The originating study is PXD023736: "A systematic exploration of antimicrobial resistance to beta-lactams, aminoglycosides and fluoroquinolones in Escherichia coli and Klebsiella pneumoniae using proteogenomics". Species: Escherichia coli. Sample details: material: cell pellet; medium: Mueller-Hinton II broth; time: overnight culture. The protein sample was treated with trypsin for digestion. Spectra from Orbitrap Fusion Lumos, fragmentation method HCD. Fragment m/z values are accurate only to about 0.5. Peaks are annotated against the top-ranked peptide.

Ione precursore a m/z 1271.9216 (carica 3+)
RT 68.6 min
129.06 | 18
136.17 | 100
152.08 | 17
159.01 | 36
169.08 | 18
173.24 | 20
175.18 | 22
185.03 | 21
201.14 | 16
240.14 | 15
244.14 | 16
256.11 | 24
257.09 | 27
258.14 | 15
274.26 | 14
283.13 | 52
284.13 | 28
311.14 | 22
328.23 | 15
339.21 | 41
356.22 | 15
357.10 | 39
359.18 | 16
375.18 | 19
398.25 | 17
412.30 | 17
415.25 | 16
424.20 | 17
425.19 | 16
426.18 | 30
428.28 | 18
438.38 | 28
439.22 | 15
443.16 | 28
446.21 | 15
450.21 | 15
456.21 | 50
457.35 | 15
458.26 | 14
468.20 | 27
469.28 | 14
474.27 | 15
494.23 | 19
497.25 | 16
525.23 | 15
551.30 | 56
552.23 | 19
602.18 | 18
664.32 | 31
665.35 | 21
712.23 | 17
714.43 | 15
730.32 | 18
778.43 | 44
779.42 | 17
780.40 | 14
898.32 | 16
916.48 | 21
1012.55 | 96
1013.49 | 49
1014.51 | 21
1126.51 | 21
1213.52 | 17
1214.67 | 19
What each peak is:
y1	175.18
y4	494.23
y5	551.30
y6	664.32
y7	778.43
y9	1012.55
y10	1126.51
y11	1213.52
b2	173.24
b3	274.26
b4	375.18
b5	474.27
b6	602.18
b7	730.32
b8	916.48
b3-H2O	256.11
b3-NH3	257.09
b4-H2O	357.10
b5-H2O	456.21
immonium W	159.01
b5-H2O iso1	457.35
y5 iso1	552.23
y7 iso1	779.42
y9 iso1	1013.49
Top candidate: N[Deamidated]GTTVQQWVSQAGAQDC[Carbamidomethyl]VLALENESNPHNLGGMMR (85%); or another sequence or form (15%)
Modified residues: deamidation on N1 and carbamidomethylation on C17; Monoisotopic mass: 3812.7305 Da; Backbone bonds with an ion: 15 of 34; Protein: Uncharacterized tRNA/rRNA methyltransferase YfiF (yfiF, P0AGJ6); Protein positions: 182-216; Measured neutral mass: 3812.743 Da; Order taken from the database: N1-G2, V9-E24, P27-H28, G32-M34